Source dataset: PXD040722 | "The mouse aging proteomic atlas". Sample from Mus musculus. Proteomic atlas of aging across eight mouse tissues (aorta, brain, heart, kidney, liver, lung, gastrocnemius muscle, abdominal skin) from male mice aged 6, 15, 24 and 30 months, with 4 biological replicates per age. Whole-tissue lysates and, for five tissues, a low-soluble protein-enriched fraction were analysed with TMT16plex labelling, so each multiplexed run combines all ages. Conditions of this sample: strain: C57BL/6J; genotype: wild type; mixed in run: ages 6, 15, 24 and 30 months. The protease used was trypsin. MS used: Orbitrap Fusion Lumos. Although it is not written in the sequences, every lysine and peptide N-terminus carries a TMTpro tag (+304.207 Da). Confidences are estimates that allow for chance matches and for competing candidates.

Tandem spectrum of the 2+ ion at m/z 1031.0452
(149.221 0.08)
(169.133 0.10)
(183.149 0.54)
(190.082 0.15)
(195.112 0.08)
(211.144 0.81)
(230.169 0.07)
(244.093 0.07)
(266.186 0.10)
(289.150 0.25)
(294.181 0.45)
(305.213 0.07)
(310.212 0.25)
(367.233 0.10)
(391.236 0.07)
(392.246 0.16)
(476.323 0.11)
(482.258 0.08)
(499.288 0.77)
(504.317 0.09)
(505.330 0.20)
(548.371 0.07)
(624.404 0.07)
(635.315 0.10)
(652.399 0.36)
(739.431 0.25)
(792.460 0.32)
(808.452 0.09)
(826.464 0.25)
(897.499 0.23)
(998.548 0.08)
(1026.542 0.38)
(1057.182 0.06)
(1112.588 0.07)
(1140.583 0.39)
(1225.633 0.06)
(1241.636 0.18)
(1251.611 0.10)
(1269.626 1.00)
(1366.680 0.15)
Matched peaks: b_9+ at 1269.626; int(PL) at 211.144; y_5+ at 499.288; int(PL-CO) at 183.149; int(PPV) at 294.181; b_8+ at 1140.583; b_7+ at 1026.542; b_3+ at 652.399; y_8+ at 792.460; int(VPL) at 310.212; y_3+ at 289.150; b_4+ at 739.431; b_5+ at 826.464; b_6+ at 897.499; b_2+ at 505.330; a_9+ at 1241.636; b_1+ at 392.246; b_10+ at 1366.680; y_2+ at 190.082; b_9-H2O+ at 1251.611; int(PLVG) at 367.233; int(PPVPL) at 504.317; b_5-H2O+ at 808.452; y_5-NH3+ at 482.258; int(PP) at 195.112; a_7+ at 998.548; int(EN) at 244.093; a_8+ at 1112.588; int(PPVP) at 391.236; a_3+ at 624.404; intact tag at 305.213
Assignment: SLFSSAENEPPVPLVGN, almost certain, 99%
PTMs: only the fixed ones
Calculated mass: 2060.0751 Da
Precursor mass error: +0.4 ppm
Share of listed intensity explained: 92%
Bonds covered: 13 of 16
Source protein: Carbonic anhydrase 3 (Ca3, P16015)
Cleavage: one end was not made by the enzyme
Residues whose order the peaks leave open: P11-V12, P13-L14, G16-N17